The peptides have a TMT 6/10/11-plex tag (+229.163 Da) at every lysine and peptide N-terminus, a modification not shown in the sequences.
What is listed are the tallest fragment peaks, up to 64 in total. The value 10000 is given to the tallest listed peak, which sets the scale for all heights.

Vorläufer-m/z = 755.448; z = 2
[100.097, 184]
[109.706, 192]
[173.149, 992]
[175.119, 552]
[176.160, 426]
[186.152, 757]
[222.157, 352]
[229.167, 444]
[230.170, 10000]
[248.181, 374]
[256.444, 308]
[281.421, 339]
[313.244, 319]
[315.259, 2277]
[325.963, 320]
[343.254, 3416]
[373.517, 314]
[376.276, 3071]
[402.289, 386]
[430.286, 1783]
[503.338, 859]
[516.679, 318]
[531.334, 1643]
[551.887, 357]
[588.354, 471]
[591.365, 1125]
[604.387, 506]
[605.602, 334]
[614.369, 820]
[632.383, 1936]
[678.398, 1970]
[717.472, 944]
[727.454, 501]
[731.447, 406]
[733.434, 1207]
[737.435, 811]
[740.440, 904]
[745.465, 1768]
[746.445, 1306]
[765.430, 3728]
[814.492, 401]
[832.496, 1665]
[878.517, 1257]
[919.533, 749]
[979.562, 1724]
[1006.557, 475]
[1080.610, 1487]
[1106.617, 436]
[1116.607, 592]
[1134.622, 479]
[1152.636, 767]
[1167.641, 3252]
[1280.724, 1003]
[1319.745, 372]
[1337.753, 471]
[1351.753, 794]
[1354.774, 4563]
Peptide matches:
#1 LSTTLSSSQK | near certain, 99%
Modified residues: only the fixed ones; Calculated mass: 1508.8816 Da; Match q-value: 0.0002; Observed mass: 1508.881 Da; Order not shown by the fragments: none
Ion assignments: 376.276: y1, 591.365: y3, 678.398: y4, 765.430: y5, 878.517: y6, 979.562: y7, 1080.610: y8, 1167.641: y9, 343.254: b1, 430.286: b2, 531.334: b3, 632.383: b4, 745.465: b5, 832.496: b6, 919.533: b7, 1006.557: b8, 1134.622: b9, 614.369: b4-H2O, 727.454: b5-H2O, 814.492: b6-H2O, 1116.607: b9-H2O, 315.259: a1, 402.289: a2, 503.338: a3, 604.387: a4, 717.472: a5, 746.445: parent-H2O^2+, 230.170: cleaved tag

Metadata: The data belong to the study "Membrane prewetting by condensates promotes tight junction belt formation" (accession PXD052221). Source species: Canis lupus familiaris. Recorded for this sample: strain: MDCK-II. The proteins were cleaved with trypsin. The peptides were measured on Orbitrap Fusion Lumos.